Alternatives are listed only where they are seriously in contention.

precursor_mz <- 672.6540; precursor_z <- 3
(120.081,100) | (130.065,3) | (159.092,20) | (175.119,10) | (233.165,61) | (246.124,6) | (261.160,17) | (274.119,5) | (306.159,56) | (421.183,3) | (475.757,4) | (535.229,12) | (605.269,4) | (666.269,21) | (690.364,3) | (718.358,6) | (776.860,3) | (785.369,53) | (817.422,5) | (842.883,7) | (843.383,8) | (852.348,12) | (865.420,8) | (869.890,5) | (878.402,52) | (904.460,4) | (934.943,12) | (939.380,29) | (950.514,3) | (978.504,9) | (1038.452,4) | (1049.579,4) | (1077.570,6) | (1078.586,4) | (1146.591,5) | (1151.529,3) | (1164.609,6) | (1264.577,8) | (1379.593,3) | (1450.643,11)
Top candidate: FLADFRDLVSWMNDMR
Match confidence: 99%
Precursor error: +0.4 ppm; Matched intensity: 91%; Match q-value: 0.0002; Neutral mass: 2014.940 Da; Residues whose order the peaks leave open: F5-D7
Fragment ions: 120.081 imm F, 159.092 imm W, 175.119 y1, 233.165 a2, 246.124 internal-SW-CO, 261.160 b2, 274.119 internal-SW, 306.159 y2, 421.183 y3, 535.229 y4, 666.269 y5, 776.860 y12-NH3²⁺, 785.369 y12²⁺, 842.883 y13²⁺, 843.383 y13²⁺ iso1, 852.348 y6, 865.420 b7, 869.890 y14-NH3²⁺, 878.402 y14²⁺, 934.943 y15²⁺, 939.380 y7, 950.514 a8, 978.504 b8, 1038.452 y8, 1049.579 a9, 1077.570 b9, 1146.591 b10-H2O, 1151.529 y9, 1164.609 b10

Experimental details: The proteins were cleaved with trypsin. Instrument of acquisition: Q Exactive HF.